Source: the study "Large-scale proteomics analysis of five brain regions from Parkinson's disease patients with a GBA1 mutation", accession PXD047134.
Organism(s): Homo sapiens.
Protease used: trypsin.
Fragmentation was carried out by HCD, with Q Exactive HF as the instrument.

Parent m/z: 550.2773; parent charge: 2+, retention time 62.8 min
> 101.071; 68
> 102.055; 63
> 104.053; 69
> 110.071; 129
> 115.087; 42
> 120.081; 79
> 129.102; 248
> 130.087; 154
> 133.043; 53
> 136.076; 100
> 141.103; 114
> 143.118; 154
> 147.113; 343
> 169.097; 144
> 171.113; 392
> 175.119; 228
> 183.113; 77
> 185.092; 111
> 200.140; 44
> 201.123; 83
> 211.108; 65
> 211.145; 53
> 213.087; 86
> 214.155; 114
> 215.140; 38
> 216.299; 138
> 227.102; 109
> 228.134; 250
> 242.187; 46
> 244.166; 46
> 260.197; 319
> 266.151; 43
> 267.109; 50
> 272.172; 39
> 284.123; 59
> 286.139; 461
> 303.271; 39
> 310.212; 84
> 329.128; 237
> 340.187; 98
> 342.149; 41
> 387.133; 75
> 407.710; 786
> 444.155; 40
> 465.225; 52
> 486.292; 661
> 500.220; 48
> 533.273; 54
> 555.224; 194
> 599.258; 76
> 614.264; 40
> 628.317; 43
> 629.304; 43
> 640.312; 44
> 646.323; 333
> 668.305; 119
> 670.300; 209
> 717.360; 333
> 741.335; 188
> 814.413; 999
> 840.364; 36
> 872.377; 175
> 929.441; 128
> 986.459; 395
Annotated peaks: 814.413 [y7], 407.710 [y7++], 486.292 [y4], 286.139 [b3], 986.459 [y9], 171.113 [b2], 147.113 [y1], 717.360 [y6], 646.323 [y5], 260.197 [y2], 129.102 [y1-H2O], 329.128 [internal PAC(+57.02)], 555.224 [internal PAC(+57.02)PE], 130.087 [y1-NH3], 143.118 [a2], 169.097 [internal PA], 929.441 [y8], 668.305 [internal PAC(+57.02)PEI], 141.103 [internal PA-CO], 185.092 [internal DP-CO], 227.102 [internal PE], 340.187 [internal PEI], 213.087 [internal DP], 387.133 [internal C(+57.02)PE], 102.055 [imm. E], 284.123 [internal DPA], 133.043 [imm. C(cam)], 465.225 [y8++], 500.220 [internal C(+57.02)PEI], 242.187 [y2-H2O], 628.317 [y5-H2O], 444.155 [internal DPAC(+57.02)], 614.264 [b6], 840.364 [b8]
Best match: LGDPAC(+57.02)PEIK
ID confidence: 99%
Modified residues: carbamidomethylation on C6 | Precursor error: +1.9 ppm | Intensity explained: 73% | Bond coverage: 8 of 9 | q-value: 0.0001 | Observed mass: 1098.540 Da | Order not fixed by the main ion series: P7-E8
Apparently also in the isolation window: LNMAAC(+57.02)TYR (2+, m/z 550.26): 175.119 [y1], 228.134 [b2], 599.258 [y4], 670.300 [y5], 741.335 [y6], 872.377 [y7]